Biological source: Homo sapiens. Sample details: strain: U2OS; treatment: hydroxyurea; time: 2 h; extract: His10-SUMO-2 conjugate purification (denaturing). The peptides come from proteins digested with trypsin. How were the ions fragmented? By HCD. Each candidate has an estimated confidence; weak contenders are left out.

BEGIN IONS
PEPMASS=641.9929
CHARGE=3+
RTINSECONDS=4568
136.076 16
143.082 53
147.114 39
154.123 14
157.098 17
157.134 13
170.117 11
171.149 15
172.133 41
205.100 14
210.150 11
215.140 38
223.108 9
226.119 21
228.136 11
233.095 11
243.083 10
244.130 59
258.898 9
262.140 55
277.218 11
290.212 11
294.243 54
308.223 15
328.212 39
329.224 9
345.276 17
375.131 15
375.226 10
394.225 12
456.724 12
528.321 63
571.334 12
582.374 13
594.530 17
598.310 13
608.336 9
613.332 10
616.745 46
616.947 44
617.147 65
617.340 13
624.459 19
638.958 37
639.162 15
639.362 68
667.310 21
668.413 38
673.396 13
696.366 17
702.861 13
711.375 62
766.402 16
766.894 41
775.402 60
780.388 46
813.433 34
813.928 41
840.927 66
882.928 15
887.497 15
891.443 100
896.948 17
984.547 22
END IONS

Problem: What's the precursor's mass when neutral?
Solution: First m/z − 1.00728, then × 3: 1922.957 Da.

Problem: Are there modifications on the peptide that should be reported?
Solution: Yes. Reportable: carbamylation on the N-terminus.

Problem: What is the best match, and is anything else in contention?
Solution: [Carbamyl]-VTMQNLNDRLASYLDK - 0.99

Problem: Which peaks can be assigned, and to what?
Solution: [(147.114, "y1"), (262.140, "y2"), (375.226, "y3"), (696.366, "y6"), (711.375, "y12^2"), (775.402, "y13^2"), (840.927, "y14^2"), (891.443, "y15^2"), (143.082, "b1"), (244.130, "b2"), (702.861, "y12-17^2"), (766.402, "y13-18^2"), (766.894, "y13-17^2"), (882.928, "y15-17^2"), (226.119, "b2-18"), (136.076, "immonium Y")]

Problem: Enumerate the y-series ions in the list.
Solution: y1, y2, y3, y6, y12, y13, y14 and y15.

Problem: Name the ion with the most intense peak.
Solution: That peak, m/z 891.443, is y15^2: the last 15 residues (TMQNLNDRLASYLDK), charge 2+.

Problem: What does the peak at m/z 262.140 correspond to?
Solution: It is y2 at m/z 262.140: the last 2 residues (DK), charge 1+.

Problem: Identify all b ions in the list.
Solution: b1 and b2.